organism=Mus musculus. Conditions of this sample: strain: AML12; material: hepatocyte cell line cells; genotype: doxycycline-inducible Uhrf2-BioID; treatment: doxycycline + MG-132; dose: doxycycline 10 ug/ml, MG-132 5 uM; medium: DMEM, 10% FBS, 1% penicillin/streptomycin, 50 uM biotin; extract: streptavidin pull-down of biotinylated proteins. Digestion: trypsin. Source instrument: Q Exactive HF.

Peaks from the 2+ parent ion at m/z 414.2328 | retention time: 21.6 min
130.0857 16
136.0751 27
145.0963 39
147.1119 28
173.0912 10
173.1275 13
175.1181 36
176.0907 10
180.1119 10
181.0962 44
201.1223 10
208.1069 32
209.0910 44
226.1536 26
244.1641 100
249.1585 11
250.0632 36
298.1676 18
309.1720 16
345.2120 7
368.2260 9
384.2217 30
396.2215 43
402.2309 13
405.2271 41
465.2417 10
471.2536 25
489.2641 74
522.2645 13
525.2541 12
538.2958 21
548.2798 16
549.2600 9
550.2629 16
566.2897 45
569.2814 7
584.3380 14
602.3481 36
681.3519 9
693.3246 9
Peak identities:
244.1641,y2+
489.2641,y5+
566.2897,b6-H2O+
209.0910,b2-NH3+
405.2271,parent-H2O++
602.3481,y6+
208.1069,b2-H2O+
384.2217,y4-H2O+
147.1119,y1+
226.1536,y2-H2O+
471.2536,y5-H2O+
130.0857,y1-NH3+
584.3380,y6-H2O+
173.1275,int. LS-CO
402.2309,y4+
465.2417,b5-H2O+
201.1223,int. LS
681.3519,b7+
345.2120,y3+
Interpretation: QPLSGTPK (confidence 90%)
Modified residues: none
Intensity explained: 58%
Taxon: Mus musculus